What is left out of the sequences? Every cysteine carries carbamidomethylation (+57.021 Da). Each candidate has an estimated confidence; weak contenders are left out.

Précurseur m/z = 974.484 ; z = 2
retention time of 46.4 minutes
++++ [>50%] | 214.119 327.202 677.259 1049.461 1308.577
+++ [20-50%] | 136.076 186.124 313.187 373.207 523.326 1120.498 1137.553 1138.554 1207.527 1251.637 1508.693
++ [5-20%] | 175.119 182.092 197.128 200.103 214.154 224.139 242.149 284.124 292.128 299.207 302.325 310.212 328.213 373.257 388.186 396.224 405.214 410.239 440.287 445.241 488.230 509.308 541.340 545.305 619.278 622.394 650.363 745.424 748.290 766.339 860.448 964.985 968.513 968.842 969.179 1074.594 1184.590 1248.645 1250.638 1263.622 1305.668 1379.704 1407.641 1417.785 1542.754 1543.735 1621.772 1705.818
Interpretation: NVIITVTSAPGEFMDPEK (75%) or NVILTVTSAPGEFMDPEK (10%)
Mass alone cannot separate the I and L versions.
Fragment annotation for the leading candidate:
- 186.124: a2+
- 214.119: b2+
- 284.124: int. PGE
- 299.207: a3+
- 327.202: b3+
- 373.207: y3+
- 440.287: b4+
- 488.230: y4+
- 523.326: b5-H2O+
- 619.278: y5+
- 622.394: b6-H2O+
- 677.259: int. PGEFMD
- 766.339: y6+
- 1049.461: y9+
- 1120.498: y10+
- 1207.527: y11+
- 1308.577: y12+
- 1407.641: y13+
- 1508.693: y14+
- 1621.772: y15+

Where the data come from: The origin of the sample is Giardia duodenalis assemblage B. The sample: strain: WBC6; material: trophozoites; genotype: wild type (untransfected); medium: modified TYI-S-33. Proteins were proteolysed with trypsin. Spectra from Q Exactive HF, fragmentation method HCD.